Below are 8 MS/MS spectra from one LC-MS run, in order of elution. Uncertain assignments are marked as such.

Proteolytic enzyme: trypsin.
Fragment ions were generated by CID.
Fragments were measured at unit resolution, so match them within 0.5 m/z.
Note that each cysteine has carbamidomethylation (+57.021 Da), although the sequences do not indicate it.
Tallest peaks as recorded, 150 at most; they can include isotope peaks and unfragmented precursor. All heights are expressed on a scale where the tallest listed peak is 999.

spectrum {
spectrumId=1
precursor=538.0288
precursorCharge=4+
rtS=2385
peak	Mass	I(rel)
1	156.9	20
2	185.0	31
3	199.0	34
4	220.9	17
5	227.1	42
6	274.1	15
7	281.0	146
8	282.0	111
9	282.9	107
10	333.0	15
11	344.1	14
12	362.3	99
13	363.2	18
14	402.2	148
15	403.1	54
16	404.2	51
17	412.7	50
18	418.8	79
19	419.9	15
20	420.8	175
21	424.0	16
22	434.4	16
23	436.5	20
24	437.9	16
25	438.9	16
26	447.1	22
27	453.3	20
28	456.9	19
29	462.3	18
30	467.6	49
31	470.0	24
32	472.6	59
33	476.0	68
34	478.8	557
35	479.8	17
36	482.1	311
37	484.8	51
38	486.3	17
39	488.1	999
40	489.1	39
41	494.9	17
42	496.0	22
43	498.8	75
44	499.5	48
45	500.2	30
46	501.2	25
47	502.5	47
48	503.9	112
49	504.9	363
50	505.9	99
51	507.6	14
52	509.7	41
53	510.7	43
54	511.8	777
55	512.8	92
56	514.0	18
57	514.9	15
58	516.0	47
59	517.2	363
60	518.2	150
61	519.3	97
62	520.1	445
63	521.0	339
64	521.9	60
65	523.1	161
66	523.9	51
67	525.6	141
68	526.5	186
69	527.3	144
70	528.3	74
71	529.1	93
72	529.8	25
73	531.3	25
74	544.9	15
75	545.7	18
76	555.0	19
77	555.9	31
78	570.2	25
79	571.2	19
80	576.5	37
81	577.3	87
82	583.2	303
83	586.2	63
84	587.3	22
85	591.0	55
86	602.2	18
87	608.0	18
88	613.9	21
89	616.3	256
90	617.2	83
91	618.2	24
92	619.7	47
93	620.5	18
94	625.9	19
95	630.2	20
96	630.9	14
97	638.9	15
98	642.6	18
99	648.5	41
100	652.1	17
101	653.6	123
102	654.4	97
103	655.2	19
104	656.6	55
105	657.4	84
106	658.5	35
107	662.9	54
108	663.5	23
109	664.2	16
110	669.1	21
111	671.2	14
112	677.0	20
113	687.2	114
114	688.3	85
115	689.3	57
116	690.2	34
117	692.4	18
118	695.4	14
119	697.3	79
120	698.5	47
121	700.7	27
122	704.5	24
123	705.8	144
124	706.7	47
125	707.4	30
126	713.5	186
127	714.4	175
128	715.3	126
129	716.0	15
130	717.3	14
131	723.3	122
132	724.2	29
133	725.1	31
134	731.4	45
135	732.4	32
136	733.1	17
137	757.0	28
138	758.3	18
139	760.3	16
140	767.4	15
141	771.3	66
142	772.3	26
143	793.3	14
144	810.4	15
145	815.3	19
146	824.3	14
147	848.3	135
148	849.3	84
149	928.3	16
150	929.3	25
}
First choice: RINMAHLCIAGSHAVN(deam)GVAR picked at isotope +1 (good, 90%)
Matched intensity: 33%
Precursor neutral mass: 2148.086 Da (M+1 peak)
Marked peaks:
| m/z | ion |
|---|---|
| 488.1 | b13³⁺ |
| 511.8 | b14³⁺ |
| 520.1 | y11²⁺ |
| 517.2 | y5 |
| 616.3 | y6 |
| 713.5 | y14²⁺ |
| 518.2 | y5+i |
| 402.2 | y4 |
| 723.3 | b6 |
| 687.2 | y7 |
| 362.3 | b6²⁺ |
| 617.2 | y6+i |
| 586.2 | b5 |
| 403.1 | y4+i |
| 724.2 | b6+i |
| 587.3 | b5+i |

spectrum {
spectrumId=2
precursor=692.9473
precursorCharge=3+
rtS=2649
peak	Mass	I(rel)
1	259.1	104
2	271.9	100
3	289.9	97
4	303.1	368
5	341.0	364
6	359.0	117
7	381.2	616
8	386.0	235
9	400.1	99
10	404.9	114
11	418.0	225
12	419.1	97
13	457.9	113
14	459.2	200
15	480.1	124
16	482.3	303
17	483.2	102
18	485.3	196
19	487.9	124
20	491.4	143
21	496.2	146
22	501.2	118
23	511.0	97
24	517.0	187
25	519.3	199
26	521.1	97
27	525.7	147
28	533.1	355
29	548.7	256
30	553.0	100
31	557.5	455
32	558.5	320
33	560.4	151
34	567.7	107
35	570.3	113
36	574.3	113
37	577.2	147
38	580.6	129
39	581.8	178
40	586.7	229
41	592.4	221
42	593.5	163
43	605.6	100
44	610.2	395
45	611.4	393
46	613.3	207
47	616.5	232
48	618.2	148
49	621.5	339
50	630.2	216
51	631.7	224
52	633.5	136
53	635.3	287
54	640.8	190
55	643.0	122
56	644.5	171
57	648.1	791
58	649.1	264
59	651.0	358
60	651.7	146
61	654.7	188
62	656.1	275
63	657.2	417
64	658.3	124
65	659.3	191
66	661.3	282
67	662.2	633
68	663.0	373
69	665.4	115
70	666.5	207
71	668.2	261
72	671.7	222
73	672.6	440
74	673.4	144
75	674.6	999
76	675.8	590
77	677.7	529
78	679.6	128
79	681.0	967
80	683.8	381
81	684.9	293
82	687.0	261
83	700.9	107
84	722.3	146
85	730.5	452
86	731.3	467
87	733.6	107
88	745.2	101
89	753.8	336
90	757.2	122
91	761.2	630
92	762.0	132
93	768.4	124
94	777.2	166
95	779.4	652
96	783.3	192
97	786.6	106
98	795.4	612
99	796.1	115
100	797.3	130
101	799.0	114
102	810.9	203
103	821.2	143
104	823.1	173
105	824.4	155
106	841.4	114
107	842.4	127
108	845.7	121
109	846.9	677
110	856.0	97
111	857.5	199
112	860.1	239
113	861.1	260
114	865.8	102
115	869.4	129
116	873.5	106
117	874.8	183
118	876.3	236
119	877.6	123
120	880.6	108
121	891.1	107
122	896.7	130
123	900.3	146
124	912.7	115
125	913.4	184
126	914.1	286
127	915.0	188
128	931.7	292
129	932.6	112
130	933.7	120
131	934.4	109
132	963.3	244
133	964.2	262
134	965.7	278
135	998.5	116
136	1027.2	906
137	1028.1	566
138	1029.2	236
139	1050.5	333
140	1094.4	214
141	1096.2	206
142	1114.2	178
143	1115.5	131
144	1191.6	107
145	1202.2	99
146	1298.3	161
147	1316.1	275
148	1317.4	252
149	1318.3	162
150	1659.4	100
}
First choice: CSQ(-nh3)EEHCLSSDLDDDRK (fair, 75%)
Precursor neutral mass: 2075.820 Da
Marked peaks:
| m/z | ion |
|---|---|
| 1027.2 | b8 |
| 648.1 | y5 |
| 662.2 | y11²⁺ |
| 761.2 | y6 |
| 381.2 | y6²⁺ |
| 795.4 | y13²⁺ |
| 1028.1 | b8+i |
| 731.3 | y12²⁺ |
| 557.5 | b9²⁺ |
| 303.1 | y2 |
| 341.0 | b3-H2O |
| 533.1 | y4 |
| 1050.5 | y9 |
| 482.3 | y8²⁺ |
| 914.1 | b7 |
| 965.7 | b16²⁺ |
| 649.1 | y5+i |
| 687.0 | precursor-H2O³⁺ |
| 963.3 | y8 |
| 876.3 | y7 |
| 418.0 | y3 |
| 630.2 | y5-H2O |
| 915.0 | b7+i |
| 1114.2 | b9 |
| 525.7 | y9²⁺ |
| 487.9 | b4 |
| 359.0 | b3 |
| 1659.4 | b14 |
| 400.1 | y3-H2O |

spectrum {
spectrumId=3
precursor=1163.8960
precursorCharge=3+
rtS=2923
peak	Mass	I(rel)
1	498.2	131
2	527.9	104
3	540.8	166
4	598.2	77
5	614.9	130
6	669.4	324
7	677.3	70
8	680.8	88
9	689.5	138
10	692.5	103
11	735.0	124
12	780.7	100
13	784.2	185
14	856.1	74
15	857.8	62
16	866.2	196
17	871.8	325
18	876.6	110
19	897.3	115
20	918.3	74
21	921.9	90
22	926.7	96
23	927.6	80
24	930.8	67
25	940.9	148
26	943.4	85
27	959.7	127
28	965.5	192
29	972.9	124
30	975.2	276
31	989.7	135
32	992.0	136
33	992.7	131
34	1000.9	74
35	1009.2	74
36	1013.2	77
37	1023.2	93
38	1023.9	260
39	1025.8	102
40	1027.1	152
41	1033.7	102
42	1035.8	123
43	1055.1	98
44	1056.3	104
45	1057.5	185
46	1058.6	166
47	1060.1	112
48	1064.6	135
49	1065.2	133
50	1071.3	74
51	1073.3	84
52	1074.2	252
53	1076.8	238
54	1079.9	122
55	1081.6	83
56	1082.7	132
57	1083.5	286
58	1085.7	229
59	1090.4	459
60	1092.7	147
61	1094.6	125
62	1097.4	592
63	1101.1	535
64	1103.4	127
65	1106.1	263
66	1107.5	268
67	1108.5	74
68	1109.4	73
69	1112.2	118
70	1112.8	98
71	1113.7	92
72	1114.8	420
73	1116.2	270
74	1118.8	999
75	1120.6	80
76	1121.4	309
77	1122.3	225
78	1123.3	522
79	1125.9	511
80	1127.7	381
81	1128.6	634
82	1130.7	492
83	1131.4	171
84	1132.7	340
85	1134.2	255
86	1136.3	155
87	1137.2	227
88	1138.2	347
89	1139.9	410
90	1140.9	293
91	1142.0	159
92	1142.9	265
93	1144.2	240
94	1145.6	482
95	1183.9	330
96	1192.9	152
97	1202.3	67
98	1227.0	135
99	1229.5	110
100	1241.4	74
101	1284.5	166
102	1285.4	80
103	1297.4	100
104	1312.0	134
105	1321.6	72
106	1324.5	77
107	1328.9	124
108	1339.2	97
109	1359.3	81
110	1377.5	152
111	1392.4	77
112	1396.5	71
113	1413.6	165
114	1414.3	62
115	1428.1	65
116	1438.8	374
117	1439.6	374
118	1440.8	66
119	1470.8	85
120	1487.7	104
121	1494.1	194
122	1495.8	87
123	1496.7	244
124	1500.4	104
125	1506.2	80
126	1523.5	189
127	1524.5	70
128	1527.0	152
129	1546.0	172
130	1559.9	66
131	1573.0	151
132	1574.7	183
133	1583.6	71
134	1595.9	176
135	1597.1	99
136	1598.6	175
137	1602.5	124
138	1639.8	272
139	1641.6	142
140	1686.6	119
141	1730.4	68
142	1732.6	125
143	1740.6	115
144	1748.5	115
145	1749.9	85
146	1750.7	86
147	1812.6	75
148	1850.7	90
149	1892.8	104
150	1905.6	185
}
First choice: IPSTVDSNYQQSSVNQPVNAMSSQAAN(deam)ARPTPK picked at isotope +1 (tentative, 60%) or IPSTVDSNYQQSSVNQPVNAMSSQ(deam)AANARPTPK picked at isotope +1 (speculative, 5%)
Precursor neutral mass: 3488.666 Da (M+1 peak)
Marked peaks under the best match:
| m/z | ion |
|---|---|
| 1128.6 | y22²⁺ |
| 1125.9 | y32³⁺ |
| 1438.8 | y27²⁺ |
| 669.4 | y6 |
| 1639.8 | y31²⁺ |
| 1546.0 | y29²⁺ |
| 1573.0 | b30²⁺ |
| 498.2 | b5 |
| 926.7 | y9 or y18-NH3²⁺ |
| 598.2 | y5 |
| 930.8 | y26³⁺ |

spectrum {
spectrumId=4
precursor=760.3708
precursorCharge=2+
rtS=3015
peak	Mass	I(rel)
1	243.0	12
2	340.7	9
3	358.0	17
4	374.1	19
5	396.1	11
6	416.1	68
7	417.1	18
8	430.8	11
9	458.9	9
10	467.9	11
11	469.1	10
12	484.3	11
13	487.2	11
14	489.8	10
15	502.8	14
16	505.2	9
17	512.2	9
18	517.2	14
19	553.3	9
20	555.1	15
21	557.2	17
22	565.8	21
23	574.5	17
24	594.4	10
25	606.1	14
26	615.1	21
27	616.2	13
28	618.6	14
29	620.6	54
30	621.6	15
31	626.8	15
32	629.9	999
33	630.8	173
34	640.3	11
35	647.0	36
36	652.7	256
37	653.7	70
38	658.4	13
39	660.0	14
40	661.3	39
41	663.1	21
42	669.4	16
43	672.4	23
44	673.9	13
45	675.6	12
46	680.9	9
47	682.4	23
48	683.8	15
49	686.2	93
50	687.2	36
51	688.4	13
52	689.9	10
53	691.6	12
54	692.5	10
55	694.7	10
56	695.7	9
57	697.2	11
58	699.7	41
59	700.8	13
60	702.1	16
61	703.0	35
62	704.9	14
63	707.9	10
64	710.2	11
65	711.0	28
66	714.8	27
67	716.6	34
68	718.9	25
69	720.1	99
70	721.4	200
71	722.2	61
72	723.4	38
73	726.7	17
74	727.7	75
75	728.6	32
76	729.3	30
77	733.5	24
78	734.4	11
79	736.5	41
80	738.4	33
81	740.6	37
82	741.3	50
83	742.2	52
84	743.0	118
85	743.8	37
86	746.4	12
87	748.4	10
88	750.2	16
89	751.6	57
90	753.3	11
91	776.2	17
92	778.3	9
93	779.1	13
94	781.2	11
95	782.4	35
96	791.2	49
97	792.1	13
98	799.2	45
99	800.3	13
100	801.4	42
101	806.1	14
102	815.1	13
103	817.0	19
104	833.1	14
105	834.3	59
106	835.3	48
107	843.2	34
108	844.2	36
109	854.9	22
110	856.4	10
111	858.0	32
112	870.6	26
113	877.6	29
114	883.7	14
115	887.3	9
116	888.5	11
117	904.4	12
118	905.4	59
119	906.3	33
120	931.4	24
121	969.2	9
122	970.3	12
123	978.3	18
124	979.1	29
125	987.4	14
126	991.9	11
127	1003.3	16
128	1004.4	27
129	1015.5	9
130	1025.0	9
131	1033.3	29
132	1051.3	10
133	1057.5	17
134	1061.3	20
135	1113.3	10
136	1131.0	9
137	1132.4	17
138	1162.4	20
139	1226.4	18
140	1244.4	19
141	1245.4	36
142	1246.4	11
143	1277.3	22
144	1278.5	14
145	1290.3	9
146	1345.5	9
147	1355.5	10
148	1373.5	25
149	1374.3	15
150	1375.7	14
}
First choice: IEDEQALGM(ox)Q(deam)LQK (tentative, 55%) or IEDEQALGM(ox)QLQ(deam)K (speculative, 35%)
These differ only in where the modification sits.
Precursor neutral mass: 1518.727 Da
Marked peaks under the best match:
| m/z | ion |
|---|---|
| 629.9 | y11-H2O²⁺ |
| 721.4 | y6 |
| 686.2 | b6 |
| 834.3 | y7 |
| 905.4 | y8 |
| 799.2 | b7 |
| 1245.4 | b11 |
| 687.2 | b6+i |
| 906.3 | y8+i |
| 1373.5 | b12 |
| 615.1 | b5 |
| 1162.4 | y10 |
| 800.3 | b7+i |
| 1246.4 | b11+i |

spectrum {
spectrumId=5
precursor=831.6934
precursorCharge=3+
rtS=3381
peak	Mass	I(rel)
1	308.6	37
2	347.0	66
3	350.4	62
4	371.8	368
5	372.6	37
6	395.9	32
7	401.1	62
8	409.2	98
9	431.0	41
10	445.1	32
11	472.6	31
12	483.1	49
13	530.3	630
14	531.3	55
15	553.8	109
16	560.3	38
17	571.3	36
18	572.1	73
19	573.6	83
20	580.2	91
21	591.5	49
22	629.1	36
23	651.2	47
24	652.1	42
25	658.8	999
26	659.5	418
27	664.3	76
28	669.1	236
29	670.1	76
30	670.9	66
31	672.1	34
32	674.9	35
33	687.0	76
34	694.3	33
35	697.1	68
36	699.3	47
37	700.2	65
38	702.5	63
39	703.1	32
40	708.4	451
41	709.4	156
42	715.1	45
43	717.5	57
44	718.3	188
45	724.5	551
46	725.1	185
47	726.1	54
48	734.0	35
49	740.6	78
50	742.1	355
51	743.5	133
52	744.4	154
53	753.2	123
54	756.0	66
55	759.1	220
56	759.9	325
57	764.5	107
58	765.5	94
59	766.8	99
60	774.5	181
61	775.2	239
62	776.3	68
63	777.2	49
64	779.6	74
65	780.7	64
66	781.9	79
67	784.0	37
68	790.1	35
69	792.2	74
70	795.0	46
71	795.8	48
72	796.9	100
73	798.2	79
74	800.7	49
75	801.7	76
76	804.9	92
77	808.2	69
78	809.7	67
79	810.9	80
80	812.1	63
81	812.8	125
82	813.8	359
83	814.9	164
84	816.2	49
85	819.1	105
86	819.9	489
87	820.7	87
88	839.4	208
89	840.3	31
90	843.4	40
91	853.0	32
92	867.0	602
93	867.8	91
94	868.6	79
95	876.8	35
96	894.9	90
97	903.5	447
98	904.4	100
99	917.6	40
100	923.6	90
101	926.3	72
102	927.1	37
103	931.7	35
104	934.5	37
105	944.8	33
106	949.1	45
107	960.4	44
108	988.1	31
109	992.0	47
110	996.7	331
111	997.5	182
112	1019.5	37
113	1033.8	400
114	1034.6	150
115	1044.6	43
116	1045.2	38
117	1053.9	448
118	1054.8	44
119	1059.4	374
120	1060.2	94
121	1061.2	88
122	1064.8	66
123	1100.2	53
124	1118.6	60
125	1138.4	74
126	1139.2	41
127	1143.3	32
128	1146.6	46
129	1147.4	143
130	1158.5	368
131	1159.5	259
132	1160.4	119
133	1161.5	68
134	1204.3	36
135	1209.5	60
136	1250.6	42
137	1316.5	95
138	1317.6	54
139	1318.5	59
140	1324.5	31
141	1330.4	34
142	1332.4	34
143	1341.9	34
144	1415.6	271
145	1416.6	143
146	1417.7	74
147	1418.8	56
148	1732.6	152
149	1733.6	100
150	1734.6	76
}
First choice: EAGEN(deam)WQENPETYEDSFYKR (tentative, 40%) or EAGENWQENPETYEDSFYKR picked at isotope +1 (speculative, 30%) or EAGENWQ(deam)ENPETYEDSFYKR (speculative, 10%)
Precursor neutral mass: 2492.058 Da
Marked peaks under the best match:
| m/z | ion |
|---|---|
| 530.3 | b9²⁺ |
| 1053.9 | y16²⁺ |
| 903.5 | y14²⁺ |
| 1059.4 | b9 |
| 996.7 | y15²⁺ |
| 775.2 | y12²⁺ or b13²⁺ |
| 669.1 | y10²⁺ |
| 839.4 | y13²⁺ |
| 718.3 | y11²⁺ |
| 1147.4 | y18²⁺ |
| 1118.6 | y17²⁺ |
| 816.2 | b7 |

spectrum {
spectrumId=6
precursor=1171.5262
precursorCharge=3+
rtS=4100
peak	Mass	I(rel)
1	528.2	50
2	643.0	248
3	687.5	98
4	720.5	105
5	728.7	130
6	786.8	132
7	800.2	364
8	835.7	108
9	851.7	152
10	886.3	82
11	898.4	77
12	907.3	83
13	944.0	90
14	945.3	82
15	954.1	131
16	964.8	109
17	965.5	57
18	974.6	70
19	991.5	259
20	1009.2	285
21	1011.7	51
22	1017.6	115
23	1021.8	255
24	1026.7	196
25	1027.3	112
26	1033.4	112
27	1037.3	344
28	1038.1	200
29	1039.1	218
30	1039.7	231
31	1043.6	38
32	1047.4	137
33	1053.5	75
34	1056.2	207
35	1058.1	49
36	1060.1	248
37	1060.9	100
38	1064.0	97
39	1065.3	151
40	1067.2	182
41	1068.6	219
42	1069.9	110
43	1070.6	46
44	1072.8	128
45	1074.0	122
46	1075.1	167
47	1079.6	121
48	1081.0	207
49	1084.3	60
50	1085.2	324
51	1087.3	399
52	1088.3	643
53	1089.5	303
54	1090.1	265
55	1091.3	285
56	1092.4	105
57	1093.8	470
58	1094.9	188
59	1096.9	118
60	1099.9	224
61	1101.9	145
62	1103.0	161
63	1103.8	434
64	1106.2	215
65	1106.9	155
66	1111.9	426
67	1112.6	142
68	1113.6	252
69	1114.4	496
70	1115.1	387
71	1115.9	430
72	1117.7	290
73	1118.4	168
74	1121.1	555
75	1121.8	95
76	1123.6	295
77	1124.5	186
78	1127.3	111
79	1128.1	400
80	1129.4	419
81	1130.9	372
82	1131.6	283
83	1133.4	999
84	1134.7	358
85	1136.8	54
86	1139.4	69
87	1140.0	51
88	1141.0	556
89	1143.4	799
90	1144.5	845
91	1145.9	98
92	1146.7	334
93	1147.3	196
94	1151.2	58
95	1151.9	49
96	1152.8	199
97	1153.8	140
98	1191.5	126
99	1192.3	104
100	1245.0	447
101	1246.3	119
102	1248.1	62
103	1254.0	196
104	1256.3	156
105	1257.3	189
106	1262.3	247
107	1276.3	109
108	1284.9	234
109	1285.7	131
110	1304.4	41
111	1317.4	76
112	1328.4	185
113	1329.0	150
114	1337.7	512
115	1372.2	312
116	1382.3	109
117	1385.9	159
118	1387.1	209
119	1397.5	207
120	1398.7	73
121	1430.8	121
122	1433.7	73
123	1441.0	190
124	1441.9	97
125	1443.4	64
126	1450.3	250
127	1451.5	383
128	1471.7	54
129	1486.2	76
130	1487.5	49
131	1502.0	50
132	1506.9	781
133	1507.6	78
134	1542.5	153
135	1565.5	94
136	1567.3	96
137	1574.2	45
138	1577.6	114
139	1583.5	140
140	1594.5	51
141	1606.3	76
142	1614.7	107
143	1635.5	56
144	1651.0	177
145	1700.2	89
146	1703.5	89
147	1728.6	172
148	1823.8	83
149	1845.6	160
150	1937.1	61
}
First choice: LTDVAIEDSGEYMCEAQNEAGSDHCTGIVIVK picked at isotope +1 (tentative, 55%) or LTDVAIEDSGEYMCEAQ(deam)NEAGSDHCTGIVIVK (speculative, 20%) or LTDVAIEDSGEYMCEAQN(deam)EAGSDHCTGIVIVK (speculative, 10%)
Precursor neutral mass: 3511.557 Da (M+1 peak)
Marked peaks under the best match:
| m/z | ion |
|---|---|
| 1133.4 | b21-H2O²⁺ or y31³⁺ |
| 1506.9 | y27²⁺ |
| 1114.4 | b20²⁺ |
| 1123.6 | y10-H2O |
| 1450.3 | y26²⁺ |
| 1284.9 | y23²⁺ |
| 1026.7 | y9 |
| 1124.5 | y10-H2O+i |
| 1328.4 | y24²⁺ |
| 1385.9 | y25²⁺ |
| 1256.3 | y22²⁺ |
| 1542.5 | y28²⁺ |
| 1112.6 | b11-H2O |
| 1191.5 | y21²⁺ |
| 964.8 | y18²⁺ |
| 1433.7 | b26-H2O²⁺ |

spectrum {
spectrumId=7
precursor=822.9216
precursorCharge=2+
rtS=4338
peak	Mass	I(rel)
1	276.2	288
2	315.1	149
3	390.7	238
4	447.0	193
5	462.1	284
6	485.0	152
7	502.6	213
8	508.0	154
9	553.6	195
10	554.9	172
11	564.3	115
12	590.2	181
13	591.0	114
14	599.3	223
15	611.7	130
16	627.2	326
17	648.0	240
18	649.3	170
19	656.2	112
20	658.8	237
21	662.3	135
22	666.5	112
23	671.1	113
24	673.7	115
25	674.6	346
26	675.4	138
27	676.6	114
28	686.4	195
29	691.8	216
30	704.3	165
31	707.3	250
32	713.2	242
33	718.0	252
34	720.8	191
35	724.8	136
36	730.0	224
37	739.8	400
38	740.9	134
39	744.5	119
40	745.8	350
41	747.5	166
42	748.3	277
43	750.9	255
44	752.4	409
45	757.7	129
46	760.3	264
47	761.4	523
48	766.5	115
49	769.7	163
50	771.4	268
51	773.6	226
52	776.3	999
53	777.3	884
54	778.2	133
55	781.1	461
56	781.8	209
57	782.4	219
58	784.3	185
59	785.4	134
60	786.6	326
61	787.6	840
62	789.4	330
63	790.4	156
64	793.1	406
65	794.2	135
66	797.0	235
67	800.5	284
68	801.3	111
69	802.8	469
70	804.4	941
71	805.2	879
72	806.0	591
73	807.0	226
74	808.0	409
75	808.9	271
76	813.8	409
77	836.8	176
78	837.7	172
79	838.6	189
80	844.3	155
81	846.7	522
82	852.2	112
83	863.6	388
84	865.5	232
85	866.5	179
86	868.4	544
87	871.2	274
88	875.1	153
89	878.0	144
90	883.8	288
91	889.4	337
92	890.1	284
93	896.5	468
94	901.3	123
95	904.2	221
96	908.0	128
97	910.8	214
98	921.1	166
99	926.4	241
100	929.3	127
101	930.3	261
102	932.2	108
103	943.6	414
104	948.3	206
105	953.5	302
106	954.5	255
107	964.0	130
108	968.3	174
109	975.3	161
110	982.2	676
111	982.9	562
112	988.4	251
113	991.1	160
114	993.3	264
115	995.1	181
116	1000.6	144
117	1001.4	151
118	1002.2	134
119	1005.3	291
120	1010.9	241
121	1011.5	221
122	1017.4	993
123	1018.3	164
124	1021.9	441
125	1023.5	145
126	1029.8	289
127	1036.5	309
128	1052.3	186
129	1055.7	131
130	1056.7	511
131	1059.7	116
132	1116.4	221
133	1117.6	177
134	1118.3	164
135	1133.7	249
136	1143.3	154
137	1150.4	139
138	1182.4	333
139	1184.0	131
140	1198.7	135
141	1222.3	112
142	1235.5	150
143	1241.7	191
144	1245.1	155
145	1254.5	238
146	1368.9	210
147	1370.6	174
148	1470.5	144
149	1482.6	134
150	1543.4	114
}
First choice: unidentified
Precursor neutral mass: 1643.829 Da

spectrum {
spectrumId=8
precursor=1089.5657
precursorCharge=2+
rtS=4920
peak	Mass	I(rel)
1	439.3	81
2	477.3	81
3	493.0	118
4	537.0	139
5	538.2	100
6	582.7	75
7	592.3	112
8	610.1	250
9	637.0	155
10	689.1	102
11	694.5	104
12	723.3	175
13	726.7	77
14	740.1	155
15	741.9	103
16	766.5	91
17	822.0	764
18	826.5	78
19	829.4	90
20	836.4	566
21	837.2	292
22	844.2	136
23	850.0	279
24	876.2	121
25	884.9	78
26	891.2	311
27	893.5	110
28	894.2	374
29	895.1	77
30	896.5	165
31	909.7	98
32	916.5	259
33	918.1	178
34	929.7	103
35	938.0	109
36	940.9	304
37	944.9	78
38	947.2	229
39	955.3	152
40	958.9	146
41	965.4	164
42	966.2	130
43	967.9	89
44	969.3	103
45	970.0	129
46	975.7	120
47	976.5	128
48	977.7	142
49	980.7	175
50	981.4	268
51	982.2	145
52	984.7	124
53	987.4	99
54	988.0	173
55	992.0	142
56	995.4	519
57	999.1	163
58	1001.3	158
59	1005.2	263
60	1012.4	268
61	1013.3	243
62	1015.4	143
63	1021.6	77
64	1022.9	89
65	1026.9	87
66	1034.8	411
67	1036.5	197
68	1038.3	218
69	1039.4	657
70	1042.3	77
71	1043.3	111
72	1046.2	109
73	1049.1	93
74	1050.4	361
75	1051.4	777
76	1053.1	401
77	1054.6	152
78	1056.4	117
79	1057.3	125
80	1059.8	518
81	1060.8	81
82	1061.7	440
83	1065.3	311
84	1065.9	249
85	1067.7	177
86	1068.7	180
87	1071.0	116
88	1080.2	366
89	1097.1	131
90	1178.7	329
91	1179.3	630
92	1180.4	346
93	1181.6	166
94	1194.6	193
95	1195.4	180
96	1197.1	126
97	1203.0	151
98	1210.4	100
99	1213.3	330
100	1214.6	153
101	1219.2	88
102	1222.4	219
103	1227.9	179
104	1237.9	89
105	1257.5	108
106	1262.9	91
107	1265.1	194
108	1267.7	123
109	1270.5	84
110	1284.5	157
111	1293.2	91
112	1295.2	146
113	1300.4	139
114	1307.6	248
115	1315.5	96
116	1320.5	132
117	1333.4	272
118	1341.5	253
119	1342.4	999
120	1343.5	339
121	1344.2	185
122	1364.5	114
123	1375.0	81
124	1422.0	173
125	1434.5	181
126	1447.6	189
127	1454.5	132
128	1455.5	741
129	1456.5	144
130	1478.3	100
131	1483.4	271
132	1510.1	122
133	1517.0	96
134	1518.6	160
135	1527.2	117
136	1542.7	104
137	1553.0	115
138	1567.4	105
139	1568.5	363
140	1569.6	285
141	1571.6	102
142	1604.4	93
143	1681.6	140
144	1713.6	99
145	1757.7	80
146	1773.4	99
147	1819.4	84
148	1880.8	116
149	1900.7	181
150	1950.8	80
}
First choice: IGQPTLLLYVDAGAETMTQ(deam)R (good, 85%)
Matched intensity: 23%
Precursor neutral mass: 2177.117 Da
Marked peaks:
| m/z | ion |
|---|---|
| 1342.4 | y12 |
| 1455.5 | y13 |
| 1179.3 | y11 |
| 836.4 | b8 |
| 894.2 | y8 |
| 1568.5 | y14 |
| 1180.4 | y11+i |
| 1343.5 | y12+i |
| 940.9 | y17²⁺ |
| 837.2 | y7 |
| 1569.6 | y14+i |
| 981.4 | b9-H2O |
| 610.1 | b6 |
| 723.3 | b7 |
| 965.4 | y9 |
| 1284.5 | b12 |
| 637.0 | y5 |
| 1456.5 | y13+i |
| 1681.6 | y15 |
| 895.1 | y8+i |